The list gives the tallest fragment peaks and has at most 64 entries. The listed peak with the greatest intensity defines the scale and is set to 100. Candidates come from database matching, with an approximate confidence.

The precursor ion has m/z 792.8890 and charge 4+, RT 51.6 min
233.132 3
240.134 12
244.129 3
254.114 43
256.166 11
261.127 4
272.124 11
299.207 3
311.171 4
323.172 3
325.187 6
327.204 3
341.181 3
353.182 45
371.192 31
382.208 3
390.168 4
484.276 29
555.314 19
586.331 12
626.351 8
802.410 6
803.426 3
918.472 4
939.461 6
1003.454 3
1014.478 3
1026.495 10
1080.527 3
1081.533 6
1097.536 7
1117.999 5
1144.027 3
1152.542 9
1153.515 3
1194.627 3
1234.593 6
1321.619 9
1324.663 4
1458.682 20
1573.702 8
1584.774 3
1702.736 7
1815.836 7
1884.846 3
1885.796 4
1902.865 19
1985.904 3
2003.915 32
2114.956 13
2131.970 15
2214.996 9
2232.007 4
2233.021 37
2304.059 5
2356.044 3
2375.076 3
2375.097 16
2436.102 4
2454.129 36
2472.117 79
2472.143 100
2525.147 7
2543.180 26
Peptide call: (ac)-AASVLAAAPAATQTSLEDHSHASHSEPNLSR - 0.99
Mods: acetylation on the N-terminus
Calculated monoisotopic mass: 3167.5232 Da
Precursor error: +1.2 ppm
Bond coverage: 23 of 30
Source protein: non-specific serine/threonine protein kinase (SMACR_05389, A0A8S8ZMU8)
Residues: 2-32
Species: Sordaria macrospora
Neutral mass: 3167.527 Da
Order taken from the database: A1-S3, S25-E26, P27-R31
Annotated peaks:
m/z 586.331: y_5
m/z 802.410: y_7
m/z 939.461: y_8
m/z 1026.495: y_9
m/z 1097.536: y_10
m/z 1234.593: y_11
m/z 1321.619: y_12
m/z 1458.682: y_13
m/z 1573.702: y_14
m/z 1702.736: y_15
m/z 1815.836: y_16
m/z 1902.865: y_17
m/z 2003.915: y_18
m/z 2131.970: y_19
m/z 2233.021: y_20
m/z 2304.059: y_21
m/z 1152.542: y_21(2+)
m/z 2375.097: y_22
m/z 2472.143: y_23
m/z 2543.180: y_24
m/z 272.124: b_3
m/z 371.192: b_4
m/z 484.276: b_5
m/z 555.314: b_6
m/z 626.351: b_7
m/z 1884.846: y_17-18
m/z 1985.904: y_18-18
m/z 2114.956: y_19-17
m/z 2214.996: y_20-18
m/z 1144.027: y_21-17(2+)
m/z 254.114: b_3-18
m/z 353.182: b_4-18
m/z 244.129: a_3
m/z 1584.774: precursor(2+)
m/z 240.134: AAP internal
m/z 256.166: LAA internal
m/z 311.171: AAAP internal
m/z 325.187: PNL internal
m/z 327.204: LAAA internal
m/z 341.181: PAAT internal

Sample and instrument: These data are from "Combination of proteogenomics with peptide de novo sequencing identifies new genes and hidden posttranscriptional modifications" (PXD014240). This one is from Sordaria macrospora. Sample details: strain: R19027 (wild type); genotype: wild type; genome: PRJNA391581; material: mycelium; time: 7 days; medium: BMM liquid medium; method: trypsin digestion, pH 8. The enzyme used for digestion was trypsin.